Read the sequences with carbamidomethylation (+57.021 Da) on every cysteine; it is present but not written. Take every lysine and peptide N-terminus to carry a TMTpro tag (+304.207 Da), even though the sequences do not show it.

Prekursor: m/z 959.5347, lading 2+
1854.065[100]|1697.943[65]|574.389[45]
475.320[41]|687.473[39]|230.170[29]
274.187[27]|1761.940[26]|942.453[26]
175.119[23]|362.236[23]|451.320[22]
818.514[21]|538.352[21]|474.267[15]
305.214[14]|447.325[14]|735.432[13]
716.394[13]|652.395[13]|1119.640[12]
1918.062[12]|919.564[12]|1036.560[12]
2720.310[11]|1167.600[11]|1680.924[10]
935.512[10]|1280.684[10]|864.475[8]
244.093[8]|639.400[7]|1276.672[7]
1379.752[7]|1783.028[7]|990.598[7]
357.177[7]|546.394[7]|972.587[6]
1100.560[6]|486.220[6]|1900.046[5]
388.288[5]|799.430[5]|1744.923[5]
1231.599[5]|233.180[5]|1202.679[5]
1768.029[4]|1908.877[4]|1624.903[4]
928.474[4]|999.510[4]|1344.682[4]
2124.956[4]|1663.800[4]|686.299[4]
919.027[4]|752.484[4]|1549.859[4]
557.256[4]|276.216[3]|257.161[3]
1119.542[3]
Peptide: GIVLMTAEM[Oxidation]NSK (near certain, 99%)
PTMs: oxidation on M9; Chemical formula: C70[13C]14H146N16[15N]4O25S2; Monoisotopic mass: 1917.0561 Da; Share of listed intensity explained: 47%; Cleavages seen: 11 of 11; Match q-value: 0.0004; Taxon: Python bivittatus; Observed mass: 1917.055 Da; Order not shown by the fragments: none
Fragment assignments: 451.320 = y(1) | 538.352 = y(2) | 652.395 = y(3) | 799.430 = y(4) | 928.474 = y(5) | 999.510 = y(6) | 1100.560 = y(7) | 1231.599 = y(8) | 1344.682 = y(9) | 362.236 = b(1) | 475.320 = b(2) | 574.389 = b(3) | 687.473 = b(4) | 818.514 = b(5) | 919.564 = b(6) | 990.598 = b(7) | 1119.640 = b(8) | 735.432 = y(4)-CH4SO | 864.475 = y(5)-CH4SO | 935.512 = y(6)-CH4SO | 1036.560 = y(7)-CH4SO | 1167.600 = y(8)-CH4SO | 1280.684 = y(9)-CH4SO | 1379.752 = y(10)-CH4SO | 972.587 = b(7)-H2O | 1202.679 = b(9)-CH4SO | 447.325 = a(2) | 546.394 = a(3) | 1918.062 = parent | 305.214 = cleaved tag

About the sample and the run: Taxon: Python bivittatus. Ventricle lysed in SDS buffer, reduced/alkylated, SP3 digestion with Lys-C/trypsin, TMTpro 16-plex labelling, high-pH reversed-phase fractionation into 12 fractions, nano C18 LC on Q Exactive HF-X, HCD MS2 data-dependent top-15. Conditions of this sample: material: heart ventricle tissue; mixed: pooled feeding timepoints (TMT multiplex). enzyme=trypsin. Analysis was carried out on Q Exactive HF-X. Fragment peaks have been charge-reduced to 1+ wherever their charge could be determined.